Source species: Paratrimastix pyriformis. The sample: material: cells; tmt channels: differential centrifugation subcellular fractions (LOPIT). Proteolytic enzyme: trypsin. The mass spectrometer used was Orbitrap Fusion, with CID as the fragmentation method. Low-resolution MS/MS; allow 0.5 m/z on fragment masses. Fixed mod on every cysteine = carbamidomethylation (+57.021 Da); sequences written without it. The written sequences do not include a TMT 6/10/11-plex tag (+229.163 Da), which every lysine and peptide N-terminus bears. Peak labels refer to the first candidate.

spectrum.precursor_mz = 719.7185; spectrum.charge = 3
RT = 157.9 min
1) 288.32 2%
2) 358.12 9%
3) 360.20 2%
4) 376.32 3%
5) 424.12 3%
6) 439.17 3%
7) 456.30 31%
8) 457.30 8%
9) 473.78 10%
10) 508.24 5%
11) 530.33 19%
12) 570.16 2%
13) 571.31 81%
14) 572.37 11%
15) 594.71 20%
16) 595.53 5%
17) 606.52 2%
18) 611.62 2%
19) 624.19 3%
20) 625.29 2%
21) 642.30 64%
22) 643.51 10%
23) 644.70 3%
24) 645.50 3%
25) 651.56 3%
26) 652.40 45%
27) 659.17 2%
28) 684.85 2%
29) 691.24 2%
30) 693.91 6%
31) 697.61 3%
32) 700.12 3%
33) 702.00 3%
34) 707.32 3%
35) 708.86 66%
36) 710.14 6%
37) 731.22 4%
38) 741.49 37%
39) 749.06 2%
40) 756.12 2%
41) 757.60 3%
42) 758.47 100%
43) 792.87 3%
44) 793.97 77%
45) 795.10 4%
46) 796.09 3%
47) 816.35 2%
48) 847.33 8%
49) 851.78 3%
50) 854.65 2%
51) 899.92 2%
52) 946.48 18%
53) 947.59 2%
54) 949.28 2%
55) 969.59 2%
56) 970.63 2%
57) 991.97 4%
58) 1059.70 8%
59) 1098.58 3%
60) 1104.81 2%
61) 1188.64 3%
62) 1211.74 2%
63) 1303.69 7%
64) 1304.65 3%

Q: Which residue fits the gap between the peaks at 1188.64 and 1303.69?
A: Subtraction gives 115.05, which matches the residue mass of aspartate (D) (115.03).

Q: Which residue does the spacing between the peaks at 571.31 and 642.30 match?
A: Here the gap is 70.99, a match for alanine (A) with its residue mass of 71.04.

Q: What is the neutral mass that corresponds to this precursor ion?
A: First m/z − 1.00728, then × 3: 2156.134 Da.

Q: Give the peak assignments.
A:
y2 +LR 288.32
y4 +PA 456.30
y5 +D 571.31
y6 +A 642.30
y7 +V 741.49
y8 +L 854.65
y9 +D 969.59
y10 +E 1098.58
y11 +L 1211.74
y11 2+ 606.52
b2 +YD 508.24
b5 +PNQ 847.33
b6 +V 946.48
b6 2+ 473.78
b7 +L 1059.70
b7 2+ 530.33
b8 +E 1188.64
b8 2+ 594.71
b9 +D 1303.69
b9 2+ 652.40
b10 2+ +L 708.86
b11 2+ +V 758.47
b12 2+ +A 793.97
b14 2+ +DP 899.92
b16 2+ +AL 991.97
y4 13C 457.30
y5 13C 572.37
b6 13C 947.59
y9 13C 970.63
b9 13C 1304.65

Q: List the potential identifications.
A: YDPNQVLEDLVADPALR (prob. 99%)

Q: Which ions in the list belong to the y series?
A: y2, y4, y5, y6, y7, y8, y9, y10 and y11.